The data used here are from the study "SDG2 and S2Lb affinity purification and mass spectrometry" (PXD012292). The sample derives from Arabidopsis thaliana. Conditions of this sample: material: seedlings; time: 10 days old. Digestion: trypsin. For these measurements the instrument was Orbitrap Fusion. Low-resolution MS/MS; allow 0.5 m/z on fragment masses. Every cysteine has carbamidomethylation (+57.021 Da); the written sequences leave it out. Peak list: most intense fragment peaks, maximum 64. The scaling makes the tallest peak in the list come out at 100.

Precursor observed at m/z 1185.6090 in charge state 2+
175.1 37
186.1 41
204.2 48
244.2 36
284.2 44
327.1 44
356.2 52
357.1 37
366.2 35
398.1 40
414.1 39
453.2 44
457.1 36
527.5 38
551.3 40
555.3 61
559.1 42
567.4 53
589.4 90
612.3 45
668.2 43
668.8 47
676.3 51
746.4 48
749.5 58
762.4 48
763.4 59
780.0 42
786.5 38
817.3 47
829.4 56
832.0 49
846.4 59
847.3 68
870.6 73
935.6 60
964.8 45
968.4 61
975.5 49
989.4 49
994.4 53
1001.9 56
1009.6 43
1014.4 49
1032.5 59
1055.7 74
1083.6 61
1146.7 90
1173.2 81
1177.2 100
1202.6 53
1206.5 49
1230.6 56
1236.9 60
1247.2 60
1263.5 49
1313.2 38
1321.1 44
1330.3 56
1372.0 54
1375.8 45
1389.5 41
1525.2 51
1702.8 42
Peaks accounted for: 589.4 = y5, 555.3 = b6, 1032.5 = y9, 846.4 = y8, 676.3 = y6, 1702.8 = y16, 175.1 = y1
Best hit: VEGVGIIGGEEAINWGLSGPM(+15.99)LR
Estimated probability: 90%
Mods: oxidation on M21; Chemical formula: C104H168N28O33S; Monoisotopic mass: 2369.2049 Da; Mass error: -0.6 ppm; Bond coverage: 7 of 22; Protein match: NAD(P)H-quinone oxidoreductase subunit H, chloroplastic (ndhH, P56753); Protein positions: 203-225; Precursor neutral mass: 2369.203 Da; Order not fixed by the main ion series: V1-I6, G8-N14, G16-L17, G19-L22